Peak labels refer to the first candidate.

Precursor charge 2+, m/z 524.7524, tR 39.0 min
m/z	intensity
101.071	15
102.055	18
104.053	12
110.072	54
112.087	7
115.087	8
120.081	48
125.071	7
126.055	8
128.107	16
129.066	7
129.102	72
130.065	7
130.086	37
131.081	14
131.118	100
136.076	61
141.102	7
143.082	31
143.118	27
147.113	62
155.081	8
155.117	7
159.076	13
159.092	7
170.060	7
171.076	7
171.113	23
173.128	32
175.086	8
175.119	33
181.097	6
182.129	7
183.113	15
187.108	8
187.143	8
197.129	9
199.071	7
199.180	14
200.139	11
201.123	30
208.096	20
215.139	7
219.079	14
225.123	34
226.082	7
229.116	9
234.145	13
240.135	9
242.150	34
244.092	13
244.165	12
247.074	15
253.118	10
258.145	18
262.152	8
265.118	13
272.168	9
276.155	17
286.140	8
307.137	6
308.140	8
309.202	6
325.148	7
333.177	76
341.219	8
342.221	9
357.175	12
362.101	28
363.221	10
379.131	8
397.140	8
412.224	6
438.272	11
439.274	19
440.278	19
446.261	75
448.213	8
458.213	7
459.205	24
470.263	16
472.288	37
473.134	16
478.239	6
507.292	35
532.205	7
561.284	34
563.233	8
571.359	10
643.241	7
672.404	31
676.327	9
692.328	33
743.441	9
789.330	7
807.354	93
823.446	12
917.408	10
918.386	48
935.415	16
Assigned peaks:
ion	m/z
imm(Q)	101.07
imm(E)	102.06
imm(M)	104.05
y1-H2O	129.10
y1-NH3	130.09
y1	147.11
b2-NH3	225.12
b2	242.15
y2-H2O	258.15
y2	276.16
DLG internal	286.14
y3	333.18
b3	357.18
DMD internal	362.10
y4	446.26
y8-H2O²⁺	459.21
y5	561.28
y6	692.33
y7	807.35
y8-H2O	917.41
y8-NH3	918.39
y8	935.42
Potential peptides: {"LQDMDLGEK": 0.99}
Modifications: none
Formula: C43H73N11O17S
Intensity explained: 40%
Bond coverage: 8 of 8
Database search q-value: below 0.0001
Protein match: Nucleoporin Nup37 (Nup37, Q9VBU8)
Taxon: Drosophila melanogaster
Order not shown by the fragments: none

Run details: Source species: Drosophila melanogaster. The protease here was trypsin. MS/MS on Q Exactive, fragmentation by HCD.